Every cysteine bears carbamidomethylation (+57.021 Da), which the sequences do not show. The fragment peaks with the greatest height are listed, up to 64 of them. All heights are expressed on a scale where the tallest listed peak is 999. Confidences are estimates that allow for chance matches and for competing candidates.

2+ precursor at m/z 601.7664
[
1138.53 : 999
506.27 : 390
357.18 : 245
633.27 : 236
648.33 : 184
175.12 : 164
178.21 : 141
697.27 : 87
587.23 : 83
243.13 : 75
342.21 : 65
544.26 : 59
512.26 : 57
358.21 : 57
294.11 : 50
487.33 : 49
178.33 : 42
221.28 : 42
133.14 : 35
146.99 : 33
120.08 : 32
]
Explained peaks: y1 +R at 175.12, y4 +PSF at 506.27, y8^2+ at 544.26, b5 at 697.27, b5-CH4SO at 633.27, immonium F at 120.08
Best hit: DM[Oxidation]YRDPSFR 0.90
Modifications: oxidation on M2 | Theoretical neutral mass: 1201.5186 Da | Intensity explained: 31% | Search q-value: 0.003 | Source protein: cyclin-dependent kinase (LOC113504602, A0A7E5WR15) | Neutral mass: 1201.518 Da

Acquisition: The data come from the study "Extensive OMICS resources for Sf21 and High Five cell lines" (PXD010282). The study covers Spodoptera frugiperda and Trichoplusia ni. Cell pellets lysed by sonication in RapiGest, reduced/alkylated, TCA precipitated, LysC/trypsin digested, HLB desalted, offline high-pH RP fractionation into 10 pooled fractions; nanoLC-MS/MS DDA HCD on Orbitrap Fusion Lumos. Sample conditions: strain: High Five; material: cells; extract: tryptic peptides, high pH reversed-phase prefractionated; method: MaxQuant Andromeda peak list, HCD FTMS. The proteins were cleaved with trypsin. Processing: isotope clusters collapsed and converted to charge 1; other peaks left as measured.